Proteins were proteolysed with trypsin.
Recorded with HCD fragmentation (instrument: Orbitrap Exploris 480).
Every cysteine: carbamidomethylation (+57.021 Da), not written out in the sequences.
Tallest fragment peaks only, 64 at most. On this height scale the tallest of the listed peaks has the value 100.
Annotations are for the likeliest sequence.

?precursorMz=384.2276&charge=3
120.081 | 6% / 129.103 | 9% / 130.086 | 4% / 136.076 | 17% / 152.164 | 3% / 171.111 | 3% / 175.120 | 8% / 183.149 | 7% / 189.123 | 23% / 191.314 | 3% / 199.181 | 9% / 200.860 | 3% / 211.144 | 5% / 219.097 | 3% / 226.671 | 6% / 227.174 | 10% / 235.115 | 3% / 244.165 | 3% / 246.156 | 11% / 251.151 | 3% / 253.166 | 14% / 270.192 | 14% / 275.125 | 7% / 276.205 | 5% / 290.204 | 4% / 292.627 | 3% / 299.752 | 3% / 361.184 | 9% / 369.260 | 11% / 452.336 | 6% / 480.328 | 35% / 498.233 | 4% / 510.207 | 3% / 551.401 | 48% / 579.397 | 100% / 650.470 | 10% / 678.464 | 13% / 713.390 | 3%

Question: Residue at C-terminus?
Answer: Residue: arginine (R).

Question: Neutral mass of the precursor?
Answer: The neutral mass is 1149.661 Da, from (m/z − 1.00728) × 3.

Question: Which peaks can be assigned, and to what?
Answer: y1+ at 175.120, y2+ at 246.156, b2-NH3+ at 253.166, b2+ at 270.192, y3+ at 361.184, b3+ at 369.260

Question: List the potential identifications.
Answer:
1. IRVPNPIDAR: confident, 98%

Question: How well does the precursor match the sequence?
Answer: The calculated m/z equals 384.2279; accordingly, the error equals -0.8 ppm.